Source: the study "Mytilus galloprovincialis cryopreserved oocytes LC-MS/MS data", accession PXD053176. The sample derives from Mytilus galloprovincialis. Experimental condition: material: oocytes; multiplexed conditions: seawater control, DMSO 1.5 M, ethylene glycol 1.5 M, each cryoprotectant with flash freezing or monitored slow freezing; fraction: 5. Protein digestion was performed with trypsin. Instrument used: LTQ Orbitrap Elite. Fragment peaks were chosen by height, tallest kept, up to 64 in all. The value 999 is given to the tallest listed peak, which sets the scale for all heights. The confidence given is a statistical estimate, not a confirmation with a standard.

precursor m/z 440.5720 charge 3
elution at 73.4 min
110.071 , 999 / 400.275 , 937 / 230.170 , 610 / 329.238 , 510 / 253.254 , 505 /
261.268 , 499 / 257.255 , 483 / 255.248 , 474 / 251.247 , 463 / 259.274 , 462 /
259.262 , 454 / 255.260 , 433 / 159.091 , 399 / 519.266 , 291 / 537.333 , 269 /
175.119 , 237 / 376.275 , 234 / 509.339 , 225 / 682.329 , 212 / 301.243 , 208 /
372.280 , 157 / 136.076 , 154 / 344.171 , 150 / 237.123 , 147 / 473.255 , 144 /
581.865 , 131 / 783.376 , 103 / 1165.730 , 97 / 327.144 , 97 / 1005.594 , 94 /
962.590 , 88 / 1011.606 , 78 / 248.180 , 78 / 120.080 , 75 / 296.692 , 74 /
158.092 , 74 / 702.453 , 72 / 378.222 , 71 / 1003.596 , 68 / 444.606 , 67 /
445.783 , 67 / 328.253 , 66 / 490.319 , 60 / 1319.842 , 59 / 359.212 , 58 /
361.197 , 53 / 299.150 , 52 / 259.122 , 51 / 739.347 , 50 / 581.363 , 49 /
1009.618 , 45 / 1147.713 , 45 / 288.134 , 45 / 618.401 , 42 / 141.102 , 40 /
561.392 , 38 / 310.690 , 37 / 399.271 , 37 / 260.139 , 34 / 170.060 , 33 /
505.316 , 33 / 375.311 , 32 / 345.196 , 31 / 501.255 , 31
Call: (tmt)-VAHTYGTWR
Conf.: 0.99
Alternative assignments: nothing close
Monoisotopic mass: 1318.6985 Da
Matched intensity: 48%
Source protein: Uncharacterized protein (MGAL_10B008643, A0A8B6CSX2)
Organism: Mytilus galloprovincialis
Ion assignments: 110.071 immonium H, 136.076 immonium Y, 158.092 y1-NH3, 159.091 immonium W, 175.119 y1, 230.170 whole tag, 260.139 y4^2, 288.134 int TW, 301.243 a1, 310.690 b4-H2O^2, 329.238 b1, 344.171 y2-NH3, 361.197 y2, 372.280 a2, 400.275 b2, 501.255 y4-H2O, 509.339 a3, 519.266 y4, 537.333 b3, 682.329 y5, 783.376 y6